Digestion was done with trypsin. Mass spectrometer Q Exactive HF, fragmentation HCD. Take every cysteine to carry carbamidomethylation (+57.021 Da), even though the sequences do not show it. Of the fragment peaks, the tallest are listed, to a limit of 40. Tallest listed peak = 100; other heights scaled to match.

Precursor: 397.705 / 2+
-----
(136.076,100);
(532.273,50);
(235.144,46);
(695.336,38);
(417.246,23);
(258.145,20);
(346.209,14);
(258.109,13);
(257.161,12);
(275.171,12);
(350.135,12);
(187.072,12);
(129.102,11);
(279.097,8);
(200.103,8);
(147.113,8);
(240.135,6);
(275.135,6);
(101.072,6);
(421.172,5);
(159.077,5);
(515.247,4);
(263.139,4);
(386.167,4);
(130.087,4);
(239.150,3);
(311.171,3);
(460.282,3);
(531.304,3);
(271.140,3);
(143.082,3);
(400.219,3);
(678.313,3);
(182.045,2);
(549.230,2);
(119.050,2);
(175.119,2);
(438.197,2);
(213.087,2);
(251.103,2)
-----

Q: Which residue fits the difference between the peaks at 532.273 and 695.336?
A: Spacing 163.063 -> tyrosine (Y), residue mass 163.063.

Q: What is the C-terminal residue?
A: K, lysine.

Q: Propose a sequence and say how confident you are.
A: {"VYDAAQK": "99%"}

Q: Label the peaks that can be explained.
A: 136.08 = imm. Y; 532.27 = y5; 235.14 = a2; 695.34 = y6; 417.25 = y4; 258.15 = y2-NH3; 346.21 = y3; 258.11 = int(DAA); 257.16 = y2-H2O; 275.17 = y2; 350.14 = int(YDA); 187.07 = int(DA); 129.10 = y1-H2O; 279.10 = int(YD); 200.10 = int(AQ); 147.11 = y1; 101.07 = imm. Q; 421.17 = int(YDAA); 159.08 = int(DA-CO); 515.25 = y5-NH3; 263.14 = b2; 386.17 = int(DAAQ); 130.09 = y1-NH3; 271.14 = int(AAQ); 143.08 = int(AA); 400.22 = y4-NH3; 678.31 = y6-NH3; 251.10 = int(YD-CO)

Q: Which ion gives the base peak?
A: The signal at m/z 136.076 is annotated imm. Y: the immonium ion of tyrosine.

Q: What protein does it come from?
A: Acyl-CoA dehydrogenase, short-chain specific (acdB, Q188I5), residues 297 to 303.

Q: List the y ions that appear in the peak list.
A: y1, y2, y3, y4, y5 and y6.